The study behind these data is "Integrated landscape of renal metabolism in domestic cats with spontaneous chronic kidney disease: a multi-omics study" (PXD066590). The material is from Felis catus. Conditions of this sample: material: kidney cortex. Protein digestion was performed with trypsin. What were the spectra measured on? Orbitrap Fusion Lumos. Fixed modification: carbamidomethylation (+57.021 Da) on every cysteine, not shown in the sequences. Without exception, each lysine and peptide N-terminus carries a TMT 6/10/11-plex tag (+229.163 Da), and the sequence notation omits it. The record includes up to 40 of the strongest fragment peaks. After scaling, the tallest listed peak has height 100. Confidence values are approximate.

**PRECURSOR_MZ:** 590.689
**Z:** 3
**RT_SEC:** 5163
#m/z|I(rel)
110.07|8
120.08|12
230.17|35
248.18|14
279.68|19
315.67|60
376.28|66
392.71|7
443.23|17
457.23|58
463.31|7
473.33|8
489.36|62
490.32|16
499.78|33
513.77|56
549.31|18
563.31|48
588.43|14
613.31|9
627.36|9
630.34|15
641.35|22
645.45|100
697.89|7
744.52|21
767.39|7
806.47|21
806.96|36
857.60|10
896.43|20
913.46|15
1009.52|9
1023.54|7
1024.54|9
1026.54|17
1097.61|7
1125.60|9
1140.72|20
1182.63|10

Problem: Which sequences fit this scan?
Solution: ERDPGELVGVLK
Chance of being right: 0.95

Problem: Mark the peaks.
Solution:
230.17: cleaved tag
315.67: b3++
376.28: y1+
392.71: b5++
457.23: b6++
489.36: y2+
513.77: b7++
563.31: b8++
588.43: y3+
613.31: b3-NH3+
630.34: b3+
641.35: b10++
645.45: y4+
697.89: b11++
744.52: y5+
767.39: b5-NH3+
857.60: y6+
896.43: b6-NH3+
913.46: b6+
1009.52: b7-NH3+
1026.54: b7+
1097.61: a8+
1125.60: b8+
1140.72: y9+
1182.63: b9+